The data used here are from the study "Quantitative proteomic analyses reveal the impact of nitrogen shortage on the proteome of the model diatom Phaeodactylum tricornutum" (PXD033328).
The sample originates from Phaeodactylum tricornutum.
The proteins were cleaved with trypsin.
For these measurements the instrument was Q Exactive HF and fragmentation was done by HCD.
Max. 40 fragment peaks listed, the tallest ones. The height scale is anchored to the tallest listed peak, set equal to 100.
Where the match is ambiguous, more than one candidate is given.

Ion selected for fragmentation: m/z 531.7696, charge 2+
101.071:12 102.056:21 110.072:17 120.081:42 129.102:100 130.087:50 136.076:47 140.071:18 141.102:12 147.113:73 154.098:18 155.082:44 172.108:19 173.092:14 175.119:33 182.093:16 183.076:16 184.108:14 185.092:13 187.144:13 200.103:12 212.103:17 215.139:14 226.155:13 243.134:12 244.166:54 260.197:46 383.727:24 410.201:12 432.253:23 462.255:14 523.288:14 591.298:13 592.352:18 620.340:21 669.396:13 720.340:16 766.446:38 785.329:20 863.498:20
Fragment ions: 147.113 -> y1+, 260.197 -> y2+, 462.255 -> y4+, 591.298 -> y5+, 720.340 -> y6+, 129.102 -> y1-H2O+, 130.087 -> y1-NH3+, 212.103 -> b2-H2O+, 785.329 -> b7-H2O+, 101.071 -> a1+, 102.056 -> E immonium
Possible peptides: {"QTLEESDLK": "confident, 99%"}
Monoisotopic mass: 1061.5241 Da
Error: +0.5 ppm
Matched intensity: 38%
Bond coverage: 5 of 8
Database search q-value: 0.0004
Observed mass: 1061.525 Da
Order not shown by the fragments: Q1-L3, S6-D7